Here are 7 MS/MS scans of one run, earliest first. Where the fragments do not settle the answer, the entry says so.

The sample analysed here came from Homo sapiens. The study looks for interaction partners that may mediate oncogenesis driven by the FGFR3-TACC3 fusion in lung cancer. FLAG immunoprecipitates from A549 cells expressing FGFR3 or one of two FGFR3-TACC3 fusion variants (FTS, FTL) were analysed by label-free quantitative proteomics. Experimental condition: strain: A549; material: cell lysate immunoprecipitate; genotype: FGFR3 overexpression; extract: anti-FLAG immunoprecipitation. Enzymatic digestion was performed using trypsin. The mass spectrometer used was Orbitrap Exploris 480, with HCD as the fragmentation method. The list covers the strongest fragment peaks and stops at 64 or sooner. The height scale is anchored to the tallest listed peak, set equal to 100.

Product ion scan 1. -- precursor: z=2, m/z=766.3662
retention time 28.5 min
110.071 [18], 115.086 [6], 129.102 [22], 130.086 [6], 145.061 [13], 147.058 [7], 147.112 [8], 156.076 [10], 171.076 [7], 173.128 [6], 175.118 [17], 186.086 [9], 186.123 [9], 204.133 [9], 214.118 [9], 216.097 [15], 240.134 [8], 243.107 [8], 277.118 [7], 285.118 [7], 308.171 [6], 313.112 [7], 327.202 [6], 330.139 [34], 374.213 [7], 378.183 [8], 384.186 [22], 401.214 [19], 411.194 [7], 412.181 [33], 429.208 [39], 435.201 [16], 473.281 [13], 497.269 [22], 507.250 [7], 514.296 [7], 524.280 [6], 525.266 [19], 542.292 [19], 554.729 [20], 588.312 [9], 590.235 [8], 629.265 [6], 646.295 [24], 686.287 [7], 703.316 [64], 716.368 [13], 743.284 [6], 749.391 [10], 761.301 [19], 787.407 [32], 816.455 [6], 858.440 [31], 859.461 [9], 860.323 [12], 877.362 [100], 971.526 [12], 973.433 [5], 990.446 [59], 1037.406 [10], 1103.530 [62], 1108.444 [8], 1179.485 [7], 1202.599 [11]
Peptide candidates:
  SGANVLIC[+71.0371]GPNGC[+71.0371]GK (90%)
Labelled peaks: 129.102 -> y1-H2O; 130.086 -> y1-NH3; 145.061 -> b2; 147.112 -> y1; 186.086 -> int(AN); 186.123 -> y2-H2O; 204.133 -> y2; 214.118 -> int(NV); 216.097 -> b3; 243.107 -> int(GAN); 313.112 -> b4-NH3; 327.202 -> int(NVL); 330.139 -> b4; 378.183 -> y3; 401.214 -> a5; 411.194 -> b5-H2O; 412.181 -> b5-NH3; 429.208 -> b5; 435.201 -> y4; 514.296 -> a6; 524.280 -> b6-H2O; 525.266 -> b6-NH3; 542.292 -> b6; 629.265 -> y6-NH3; 646.295 -> y6; 686.287 -> y7-NH3; 703.316 -> y7; 877.362 -> y8; 990.446 -> y9; 1103.530 -> y10; 1202.599 -> y11

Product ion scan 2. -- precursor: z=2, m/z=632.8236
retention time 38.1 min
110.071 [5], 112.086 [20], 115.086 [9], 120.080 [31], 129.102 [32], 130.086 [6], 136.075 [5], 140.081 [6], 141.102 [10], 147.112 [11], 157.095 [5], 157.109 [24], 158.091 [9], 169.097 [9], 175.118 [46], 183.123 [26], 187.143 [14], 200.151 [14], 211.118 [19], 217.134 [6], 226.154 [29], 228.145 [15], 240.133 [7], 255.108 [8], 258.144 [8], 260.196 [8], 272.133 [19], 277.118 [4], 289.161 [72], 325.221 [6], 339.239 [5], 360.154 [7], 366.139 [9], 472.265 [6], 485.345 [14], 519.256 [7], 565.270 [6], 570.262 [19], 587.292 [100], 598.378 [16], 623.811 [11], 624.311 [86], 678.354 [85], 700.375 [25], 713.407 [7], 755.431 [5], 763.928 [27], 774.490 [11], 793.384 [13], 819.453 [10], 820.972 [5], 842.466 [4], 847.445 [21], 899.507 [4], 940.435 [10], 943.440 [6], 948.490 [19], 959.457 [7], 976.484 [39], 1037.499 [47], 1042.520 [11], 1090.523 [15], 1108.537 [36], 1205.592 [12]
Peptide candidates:
  RAPFDLFENR (99%)
Labelled peaks: 112.086 -> imm. R-NH3; 120.080 -> imm. F; 141.102 -> int(AP-CO); 157.109 -> y1-H2O; 158.091 -> y1-NH3; 169.097 -> int(AP); 175.118 -> y1; 200.151 -> a2; 211.118 -> b2-NH3; 228.145 -> b2; 272.133 -> y2-NH3; 277.118 -> int(FE); 289.161 -> y2; 360.154 -> int(PFD); 472.265 -> b4; 519.256 -> y8(2+); 565.270 -> y4; 570.262 -> b5-NH3; 587.292 -> b5; 624.311 -> prec-NH3(2+); 678.354 -> y5; 700.375 -> b6; 793.384 -> y6; 819.453 -> a7; 847.445 -> b7; 948.490 -> a8; 959.457 -> b8-NH3; 976.484 -> b8; 1037.499 -> y8; 1090.523 -> b9; 1108.537 -> y9

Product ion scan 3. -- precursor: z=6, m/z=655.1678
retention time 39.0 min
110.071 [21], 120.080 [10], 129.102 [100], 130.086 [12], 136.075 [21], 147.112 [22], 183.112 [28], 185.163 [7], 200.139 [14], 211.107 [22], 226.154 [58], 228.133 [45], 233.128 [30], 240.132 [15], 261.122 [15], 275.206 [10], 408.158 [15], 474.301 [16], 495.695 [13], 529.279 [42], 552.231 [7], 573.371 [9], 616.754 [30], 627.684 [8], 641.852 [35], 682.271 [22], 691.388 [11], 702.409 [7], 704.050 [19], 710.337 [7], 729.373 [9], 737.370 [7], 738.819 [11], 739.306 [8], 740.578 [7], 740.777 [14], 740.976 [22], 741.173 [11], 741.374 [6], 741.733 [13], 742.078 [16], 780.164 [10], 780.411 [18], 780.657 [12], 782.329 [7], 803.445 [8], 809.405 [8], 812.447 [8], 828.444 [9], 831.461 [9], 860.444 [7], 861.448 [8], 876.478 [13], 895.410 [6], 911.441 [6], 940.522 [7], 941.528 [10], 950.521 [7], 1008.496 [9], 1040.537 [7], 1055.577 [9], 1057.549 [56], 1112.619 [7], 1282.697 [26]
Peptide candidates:
  INPYMSSPC[+71.0371]HIEM[+15.9949]ILTEKEQIVPKPEEEVAQKK (50%)
  INPYM[+15.9949]SSPC[+71.0371]HIEMILTEKEQIVPKPEEEVAQKK (40%)
Labelled peaks, assuming the first: 110.071 -> imm. H; 129.102 -> y1-H2O; 130.086 -> y1-NH3; 136.075 -> imm. Y; 147.112 -> y1; 200.139 -> a2; 211.107 -> b2-NH3; 226.154 -> int(PK); 228.133 -> b2; 233.128 -> int(PY-CO); 261.122 -> int(PY); 275.206 -> y2; 474.301 -> y4; 529.279 -> y9(2+); 573.371 -> y5; 641.852 -> y11(2+); 691.388 -> y12(2+); 702.409 -> y6; 704.050 -> y18(3+); 710.337 -> int(PKPEEE); 741.733 -> y19(3+); 803.445 -> y14-NH3(2+); 828.444 -> y21(3+); 831.461 -> y7; 876.478 -> y15(2+); 940.522 -> y16(2+); 1040.537 -> y9-NH3; 1055.577 -> y18(2+); 1057.549 -> y9; 1282.697 -> y11

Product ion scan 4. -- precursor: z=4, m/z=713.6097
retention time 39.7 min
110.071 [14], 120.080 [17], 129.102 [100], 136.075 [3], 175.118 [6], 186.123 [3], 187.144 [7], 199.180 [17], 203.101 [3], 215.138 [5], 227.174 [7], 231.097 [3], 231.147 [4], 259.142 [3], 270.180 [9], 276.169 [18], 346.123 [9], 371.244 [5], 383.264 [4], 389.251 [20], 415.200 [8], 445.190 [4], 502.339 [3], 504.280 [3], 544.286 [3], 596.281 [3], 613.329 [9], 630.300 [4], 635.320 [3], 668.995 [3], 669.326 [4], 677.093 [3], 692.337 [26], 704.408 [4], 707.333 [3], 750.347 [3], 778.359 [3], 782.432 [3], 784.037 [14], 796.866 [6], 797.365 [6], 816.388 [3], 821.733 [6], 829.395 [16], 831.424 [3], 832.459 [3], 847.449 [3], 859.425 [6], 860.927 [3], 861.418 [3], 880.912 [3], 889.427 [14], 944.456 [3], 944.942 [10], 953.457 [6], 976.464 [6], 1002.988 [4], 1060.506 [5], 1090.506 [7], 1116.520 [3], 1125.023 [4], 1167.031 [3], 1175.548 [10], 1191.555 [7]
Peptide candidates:
  FKLITEDVQGKNC[+71.0371]LTNFHGMDLTR (90%)
Labelled peaks: 110.071 -> imm. H; 120.080 -> imm. F; 175.118 -> y1; 186.123 -> b3-H2O(2+); 187.144 -> int(IT-CO); 199.180 -> int(LI-CO); 203.101 -> int(TE-CO); 215.138 -> int(IT); 227.174 -> int(LI); 231.097 -> int(TE); 259.142 -> b2-NH3; 276.169 -> b2; 346.123 -> int(TED); 371.244 -> b3-H2O; 389.251 -> b3; 415.200 -> y7(2+); 445.190 -> int(TEDV); 502.339 -> b4; 504.280 -> y4; 596.281 -> y10(2+); 635.320 -> y5; 668.995 -> y17(3+); 669.326 -> y17(3+) iso1; 692.337 -> y6; 707.333 -> y18(3+); 750.347 -> y19(3+); 784.037 -> y20(3+); 796.866 -> y13(2+); 797.365 -> y13(2+) iso1; 821.733 -> b21(3+); 829.395 -> y7; 847.449 -> b7; 859.425 -> b22(3+); 860.927 -> y14(2+); 880.912 -> y15-NH3(2+); 889.427 -> y15(2+); 944.456 -> y16-H2O(2+); 944.942 -> y16-NH3(2+); 953.457 -> y16(2+); 976.464 -> y8; 1002.988 -> y17(2+); 1060.506 -> y18(2+); 1090.506 -> y9; 1116.520 -> y19-NH3(2+); 1125.023 -> y19(2+); 1167.031 -> y20-NH3(2+); 1175.548 -> y20(2+); 1191.555 -> y10

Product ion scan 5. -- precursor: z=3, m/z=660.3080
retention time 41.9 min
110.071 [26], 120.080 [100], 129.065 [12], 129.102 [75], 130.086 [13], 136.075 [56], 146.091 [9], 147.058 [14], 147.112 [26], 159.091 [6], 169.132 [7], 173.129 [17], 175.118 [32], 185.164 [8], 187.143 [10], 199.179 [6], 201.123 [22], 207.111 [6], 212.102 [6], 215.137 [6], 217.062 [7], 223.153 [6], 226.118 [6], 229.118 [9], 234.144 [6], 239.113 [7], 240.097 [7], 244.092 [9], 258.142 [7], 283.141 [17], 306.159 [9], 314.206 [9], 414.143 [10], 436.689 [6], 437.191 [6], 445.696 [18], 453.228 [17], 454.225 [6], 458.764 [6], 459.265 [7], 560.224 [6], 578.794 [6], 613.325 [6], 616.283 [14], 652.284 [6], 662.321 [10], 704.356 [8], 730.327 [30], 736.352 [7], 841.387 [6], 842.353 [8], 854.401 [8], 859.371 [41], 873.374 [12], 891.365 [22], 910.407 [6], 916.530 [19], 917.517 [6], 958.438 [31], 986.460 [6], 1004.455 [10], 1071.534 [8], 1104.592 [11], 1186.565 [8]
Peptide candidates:
  QQC[+71.0371]FSKDIVENYFMR (90%)
Labelled peaks: 120.080 -> imm. F; 136.075 -> imm. Y; 175.118 -> y1; 201.123 -> int(DI-CO); 229.118 -> int(DI); 239.113 -> b2-H2O; 240.097 -> b2-NH3; 244.092 -> int(EN); 306.159 -> y2; 414.143 -> b3-NH3; 445.696 -> b7-H2O(2+); 453.228 -> y3; 560.224 -> b4-H2O; 616.283 -> y4; 730.327 -> y5; 842.353 -> y6-NH3; 859.371 -> y6; 891.365 -> b7-NH3; 958.438 -> y7; 1004.455 -> b8-NH3; 1071.534 -> y8; 1186.565 -> y9

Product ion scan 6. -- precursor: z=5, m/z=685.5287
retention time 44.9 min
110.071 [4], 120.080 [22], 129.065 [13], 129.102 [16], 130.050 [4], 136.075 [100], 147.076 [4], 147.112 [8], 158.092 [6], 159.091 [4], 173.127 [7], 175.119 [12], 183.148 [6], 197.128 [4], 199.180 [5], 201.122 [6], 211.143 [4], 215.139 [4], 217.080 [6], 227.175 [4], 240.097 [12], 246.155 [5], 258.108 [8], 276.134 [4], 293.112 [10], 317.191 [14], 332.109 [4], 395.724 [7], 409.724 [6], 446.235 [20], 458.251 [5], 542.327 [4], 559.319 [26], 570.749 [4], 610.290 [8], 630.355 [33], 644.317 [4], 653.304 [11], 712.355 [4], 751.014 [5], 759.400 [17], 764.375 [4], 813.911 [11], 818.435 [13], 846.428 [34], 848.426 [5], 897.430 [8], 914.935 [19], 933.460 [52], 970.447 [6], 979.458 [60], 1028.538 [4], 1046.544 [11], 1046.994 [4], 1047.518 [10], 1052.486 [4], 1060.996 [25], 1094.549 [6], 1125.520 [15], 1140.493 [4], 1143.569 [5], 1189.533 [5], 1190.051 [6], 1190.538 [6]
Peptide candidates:
  KAKVDEFPLC[+71.0371]GHMVSDEYEQLSSEALEAAR (90%)
Labelled peaks: 110.071 -> imm. H; 120.080 -> imm. F; 136.075 -> imm. Y; 158.092 -> y1-NH3; 173.127 -> int(LS-CO); 175.119 -> y1; 183.148 -> int(PL-CO); 201.122 -> int(LS); 211.143 -> int(PL); 217.080 -> int(SE); 240.097 -> int(EQ-H2O); 246.155 -> y2; 258.108 -> int(EQ); 293.112 -> int(EY); 317.191 -> y3; 332.109 -> int(SDE); 409.724 -> b7(2+); 446.235 -> y4; 458.251 -> b8(2+); 542.327 -> b5; 559.319 -> y5; 610.290 -> b16(3+); 630.355 -> y6; 653.304 -> b17(3+); 759.400 -> y7; 764.375 -> b13(2+); 813.911 -> b14(2+); 818.435 -> b7; 846.428 -> y8; 848.426 -> b15-H2O(2+); 914.935 -> b16(2+); 933.460 -> y9; 970.447 -> b17-H2O(2+); 979.458 -> b17(2+); 1028.538 -> y10-H2O; 1046.544 -> y10; 1052.486 -> b18-NH3(2+); 1060.996 -> b18(2+); 1125.520 -> b19(2+); 1189.533 -> b20(2+)

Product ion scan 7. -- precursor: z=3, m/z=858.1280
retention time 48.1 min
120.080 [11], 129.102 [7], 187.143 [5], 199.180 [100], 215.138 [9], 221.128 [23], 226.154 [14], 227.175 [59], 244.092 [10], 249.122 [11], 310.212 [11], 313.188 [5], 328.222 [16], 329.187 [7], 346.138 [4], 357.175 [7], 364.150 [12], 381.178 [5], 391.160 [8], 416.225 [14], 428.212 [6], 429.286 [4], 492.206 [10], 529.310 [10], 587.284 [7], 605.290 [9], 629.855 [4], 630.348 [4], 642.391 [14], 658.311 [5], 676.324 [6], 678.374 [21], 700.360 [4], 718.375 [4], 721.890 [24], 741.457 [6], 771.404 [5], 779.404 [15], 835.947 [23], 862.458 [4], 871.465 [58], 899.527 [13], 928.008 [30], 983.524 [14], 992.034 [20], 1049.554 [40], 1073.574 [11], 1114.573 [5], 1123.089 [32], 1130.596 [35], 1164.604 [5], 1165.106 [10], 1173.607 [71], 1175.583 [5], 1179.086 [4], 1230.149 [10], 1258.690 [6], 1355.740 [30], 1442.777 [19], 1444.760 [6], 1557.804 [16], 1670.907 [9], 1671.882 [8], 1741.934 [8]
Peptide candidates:
  ILTFDQLALDSPKGC[+71.0371]GTVLLSGPR (90%)
Labelled peaks: 120.080 -> imm. F; 187.143 -> int(LT-CO); 199.180 -> a2; 215.138 -> int(LT); 221.128 -> int(TF-CO); 226.154 -> int(PK); 227.175 -> b2; 244.092 -> int(DQ); 249.122 -> int(TF); 310.212 -> b3-H2O; 313.188 -> y6-NH3(2+); 328.222 -> b3; 346.138 -> int(TFD-H2O); 357.175 -> int(DQL); 364.150 -> int(TFD); 391.160 -> int(FDQ); 416.225 -> y4; 428.212 -> int(DQLA); 492.206 -> int(TFDQ); 529.310 -> y5; 629.855 -> y12(2+); 642.391 -> y6; 678.374 -> y13(2+); 700.360 -> b6-H2O; 718.375 -> b6; 721.890 -> b13(2+); 741.457 -> y7; 779.404 -> y15(2+); 835.947 -> y16(2+); 862.458 -> y17-H2O(2+); 871.465 -> y17(2+); 899.527 -> y9; 928.008 -> y18(2+); 983.524 -> y19-NH3(2+); 992.034 -> y19(2+); 1049.554 -> y20(2+); 1073.574 -> y10; 1114.573 -> y21-NH3(2+); 1123.089 -> y21(2+); 1130.596 -> b10; 1164.604 -> y22-H2O(2+); 1165.106 -> y22-H2O(2+) iso1; 1173.607 -> y22(2+); 1230.149 -> y23(2+); 1258.690 -> y12; 1355.740 -> y13; 1442.777 -> b13; 1557.804 -> y15; 1741.934 -> y17